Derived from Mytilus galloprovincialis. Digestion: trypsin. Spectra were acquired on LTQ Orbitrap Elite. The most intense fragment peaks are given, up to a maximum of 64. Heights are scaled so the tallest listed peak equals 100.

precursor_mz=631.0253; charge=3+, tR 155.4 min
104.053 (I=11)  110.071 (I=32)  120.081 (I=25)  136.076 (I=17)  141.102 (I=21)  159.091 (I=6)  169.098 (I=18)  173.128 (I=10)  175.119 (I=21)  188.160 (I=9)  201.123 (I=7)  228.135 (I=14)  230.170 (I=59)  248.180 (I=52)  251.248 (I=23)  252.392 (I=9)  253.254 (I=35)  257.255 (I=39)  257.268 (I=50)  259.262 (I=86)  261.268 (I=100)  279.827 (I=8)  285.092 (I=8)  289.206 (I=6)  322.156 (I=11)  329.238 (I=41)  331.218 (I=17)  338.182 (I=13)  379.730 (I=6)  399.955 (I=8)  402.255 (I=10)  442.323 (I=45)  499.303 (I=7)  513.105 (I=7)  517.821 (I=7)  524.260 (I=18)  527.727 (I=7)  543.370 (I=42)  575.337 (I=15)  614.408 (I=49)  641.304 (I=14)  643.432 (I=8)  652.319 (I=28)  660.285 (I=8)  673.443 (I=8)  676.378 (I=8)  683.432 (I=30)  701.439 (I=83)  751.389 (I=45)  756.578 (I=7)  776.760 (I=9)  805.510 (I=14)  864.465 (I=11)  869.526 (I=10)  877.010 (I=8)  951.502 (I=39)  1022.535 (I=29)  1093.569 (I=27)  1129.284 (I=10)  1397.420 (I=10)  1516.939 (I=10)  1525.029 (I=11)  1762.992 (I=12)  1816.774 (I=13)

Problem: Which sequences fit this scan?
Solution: (+229.16)-VITASPAASIVQWYR
Match confidence: 99%

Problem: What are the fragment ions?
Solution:
mz,ion
136.076,immonium Y
159.091,immonium W
175.119,y1+
230.170,intact tag
329.238,b1+
338.182,y2+
442.323,b2+
524.260,y3+
543.370,b3+
614.408,b4+
652.319,y4+
673.443,a5+
683.432,b5-H2O+
701.439,b5+
751.389,y5+
864.465,y6+
869.526,b7+
951.502,y7+
1022.535,y8+
1093.569,y9+

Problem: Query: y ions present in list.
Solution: y1, y2, y3, y4, y5, y6, y7, y8 and y9.

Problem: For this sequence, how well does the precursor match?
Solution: The error is -1.3 ppm, given a calculated m/z of 631.0262.

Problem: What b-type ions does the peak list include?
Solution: b1, b2, b3, b4, b5 and b7.

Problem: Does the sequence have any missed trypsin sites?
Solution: There are none.